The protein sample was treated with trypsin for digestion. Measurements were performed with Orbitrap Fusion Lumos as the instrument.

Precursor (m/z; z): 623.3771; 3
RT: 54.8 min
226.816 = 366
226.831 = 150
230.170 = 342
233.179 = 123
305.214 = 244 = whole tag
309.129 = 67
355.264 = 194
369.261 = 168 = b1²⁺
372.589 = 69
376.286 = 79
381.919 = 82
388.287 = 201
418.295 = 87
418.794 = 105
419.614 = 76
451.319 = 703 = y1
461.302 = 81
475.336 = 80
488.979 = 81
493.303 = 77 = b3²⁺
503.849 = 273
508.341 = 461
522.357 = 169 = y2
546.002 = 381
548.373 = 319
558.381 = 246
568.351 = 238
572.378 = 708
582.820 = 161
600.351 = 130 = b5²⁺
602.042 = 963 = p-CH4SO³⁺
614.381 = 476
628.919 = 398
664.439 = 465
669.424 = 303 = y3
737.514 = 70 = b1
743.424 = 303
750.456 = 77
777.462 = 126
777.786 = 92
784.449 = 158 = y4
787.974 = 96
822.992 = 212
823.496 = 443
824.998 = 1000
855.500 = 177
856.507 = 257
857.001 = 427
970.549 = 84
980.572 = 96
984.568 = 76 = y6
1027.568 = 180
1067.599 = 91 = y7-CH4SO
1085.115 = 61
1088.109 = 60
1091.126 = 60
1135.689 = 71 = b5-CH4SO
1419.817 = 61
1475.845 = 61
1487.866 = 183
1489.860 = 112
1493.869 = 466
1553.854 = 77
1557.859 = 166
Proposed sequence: [TMTpro]-K[TMTpro]M[Oxidation]TVDFAK[TMTpro]
Estimated confidence: highly likely
Mods: a TMTpro tag on the N-terminus, a TMTpro tag on K1, oxidation on M2 and a TMTpro tag on K8 | Elemental formula: C66[13C]21H145N13[15N]6O22S | Monoisotopic mass: 1867.1059 Da | Precursor mass error: +1.9 ppm | Cleavages seen: 7 of 7 | Neutral mass: 1867.109 Da
Likely also present: [TMTpro]-K[TMTpro]VIGHLAHGNLEYK[TMTpro], charge 4, m/z 623.63; its peaks: y2 614.38, y3 743.42, y4 856.51, y5 970.55, y6 1027.57